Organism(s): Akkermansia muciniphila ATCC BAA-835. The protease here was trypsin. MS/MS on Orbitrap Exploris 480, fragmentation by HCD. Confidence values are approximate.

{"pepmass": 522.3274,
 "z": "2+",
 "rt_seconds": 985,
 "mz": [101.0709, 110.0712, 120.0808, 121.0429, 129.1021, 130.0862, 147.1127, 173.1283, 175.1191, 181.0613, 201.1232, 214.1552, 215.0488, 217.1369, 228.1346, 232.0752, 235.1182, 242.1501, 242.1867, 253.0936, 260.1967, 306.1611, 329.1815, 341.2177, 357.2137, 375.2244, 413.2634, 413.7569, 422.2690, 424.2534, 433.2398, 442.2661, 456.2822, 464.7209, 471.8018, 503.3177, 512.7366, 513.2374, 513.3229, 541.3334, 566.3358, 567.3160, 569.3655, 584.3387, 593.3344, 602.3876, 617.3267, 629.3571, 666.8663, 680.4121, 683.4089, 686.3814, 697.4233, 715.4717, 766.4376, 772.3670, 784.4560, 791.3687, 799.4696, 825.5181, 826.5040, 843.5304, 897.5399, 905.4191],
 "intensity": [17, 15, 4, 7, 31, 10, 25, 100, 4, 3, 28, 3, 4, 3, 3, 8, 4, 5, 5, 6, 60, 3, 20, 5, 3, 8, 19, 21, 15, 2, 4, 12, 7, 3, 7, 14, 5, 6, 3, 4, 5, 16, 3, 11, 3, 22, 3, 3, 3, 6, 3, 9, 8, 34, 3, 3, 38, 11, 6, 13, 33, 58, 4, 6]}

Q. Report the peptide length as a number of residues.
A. 9 residues.

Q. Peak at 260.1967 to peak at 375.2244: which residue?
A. That is a gap of 115.0277, so it matches aspartate (D) (residue mass 115.0269).

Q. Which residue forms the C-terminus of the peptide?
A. K = lysine.

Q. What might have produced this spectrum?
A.
1. TVQLVKDIK, probability 0.99

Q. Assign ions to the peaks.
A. 147.1127 y1, 260.1967 y2, 375.2244 y3, 503.3177 y4, 602.3876 y5, 715.4717 y6, 843.5304 y7, 422.2690 y7^2+, 471.8018 y8^2+, 201.1232 b2, 329.1815 b3, 442.2661 b4, 541.3334 b5, 784.4560 b7, 897.5399 b8, 129.1021 y1-H2O, 130.0862 y1-NH3, 242.1867 y2-H2O, 357.2137 y3-H2O, 825.5181 y7-H2O, 826.5040 y7-NH3, 413.2634 y7-H2O^2+, 413.7569 y7-NH3^2+, 424.2534 b4-H2O, 173.1283 a2, 513.3229 prec-H2O^2+, 214.1552 int. QL-CO, 228.1346 int. VQ, 242.1501 int. QL, 341.2177 int. VQL, 456.2822 int. LVKD, 101.0709 imm(Q)